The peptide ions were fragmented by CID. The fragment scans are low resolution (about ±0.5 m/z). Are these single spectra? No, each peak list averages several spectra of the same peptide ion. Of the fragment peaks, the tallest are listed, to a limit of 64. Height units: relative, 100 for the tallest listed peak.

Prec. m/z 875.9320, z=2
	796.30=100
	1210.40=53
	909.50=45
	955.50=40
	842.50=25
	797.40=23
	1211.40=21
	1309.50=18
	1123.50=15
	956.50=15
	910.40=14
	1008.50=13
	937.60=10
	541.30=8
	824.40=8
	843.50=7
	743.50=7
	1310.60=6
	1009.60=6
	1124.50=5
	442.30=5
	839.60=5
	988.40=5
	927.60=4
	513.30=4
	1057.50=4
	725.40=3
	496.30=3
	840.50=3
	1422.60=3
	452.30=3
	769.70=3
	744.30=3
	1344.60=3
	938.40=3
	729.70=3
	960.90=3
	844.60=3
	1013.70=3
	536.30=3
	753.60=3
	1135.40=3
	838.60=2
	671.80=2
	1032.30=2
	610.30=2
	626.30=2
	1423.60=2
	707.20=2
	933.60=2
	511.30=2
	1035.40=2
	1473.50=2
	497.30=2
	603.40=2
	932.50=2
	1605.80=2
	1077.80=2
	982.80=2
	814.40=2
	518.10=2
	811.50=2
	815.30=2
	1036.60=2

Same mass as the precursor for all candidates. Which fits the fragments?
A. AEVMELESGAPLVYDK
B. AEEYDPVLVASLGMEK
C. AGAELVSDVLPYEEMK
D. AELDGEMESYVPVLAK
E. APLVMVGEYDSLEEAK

Best fit: C
The counts of b and y ions that match are 1 for A, 2 for B, 17 for C, 2 for D and 3 for E.

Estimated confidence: confident
What each peak is: b5 442.30, a6 513.30, y4 536.30, b6 541.30, b7-H2O 610.30, b8-H2O 725.40, b8 743.50, y6 796.30, y6 13C 797.40, b9-H2O 824.40, b9 842.50, b9 13C 843.50, y7 909.50, y7 13C 910.40, a10 927.60, b10-H2O 937.60, b10-H2O 13C 938.40, b10 955.50, b10 13C 956.50, y8 1008.50, y8 13C 1009.60, y9 1123.50, y9 13C 1124.50, y10 1210.40, y10 13C 1211.40, y11 1309.50, y11 13C 1310.60, b13 1344.60, y12 1422.60, y12 13C 1423.60, y14-NH3 1605.80